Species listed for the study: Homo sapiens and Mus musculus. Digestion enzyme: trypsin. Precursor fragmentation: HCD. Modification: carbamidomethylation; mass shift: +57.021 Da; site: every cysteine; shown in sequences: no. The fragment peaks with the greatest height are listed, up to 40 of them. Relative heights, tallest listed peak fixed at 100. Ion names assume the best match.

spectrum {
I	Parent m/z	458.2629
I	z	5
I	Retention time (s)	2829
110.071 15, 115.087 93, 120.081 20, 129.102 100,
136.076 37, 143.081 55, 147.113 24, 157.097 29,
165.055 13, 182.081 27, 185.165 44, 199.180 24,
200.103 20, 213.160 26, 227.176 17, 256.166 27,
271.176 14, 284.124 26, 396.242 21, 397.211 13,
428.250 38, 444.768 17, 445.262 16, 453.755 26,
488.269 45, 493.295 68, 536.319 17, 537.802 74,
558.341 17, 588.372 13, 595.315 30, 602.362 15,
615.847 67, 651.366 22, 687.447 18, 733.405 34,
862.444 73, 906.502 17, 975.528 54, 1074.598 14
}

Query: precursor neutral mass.
2286.278 Da, the result of (m/z minus 1.00728) times 5.

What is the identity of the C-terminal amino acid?
Lysine, i.e. K.

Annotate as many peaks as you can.
y1 147.113, y4 428.250, y7++ 396.242, y8++ 444.768, y9++ 493.295, b7++ 397.211, b8 906.502, b8++ 453.755, b10 1074.598, b10++ 537.802, b11++ 595.315, y1-H2O 129.102, y3-H2O++ 157.097, internal-PAD 284.124, internal-PPHLI 558.341, immonium H 110.071

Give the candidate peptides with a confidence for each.
VKLEGHELPADLPPHLIPPSK
Probability correct: 98%
Another precursor seems to contribute: AAGVVLEMIREGK, 3+, precursor 458.26. Ions: b2 143.081, b3 200.103, y5 602.362, y6 733.405, y7 862.444, y8 975.528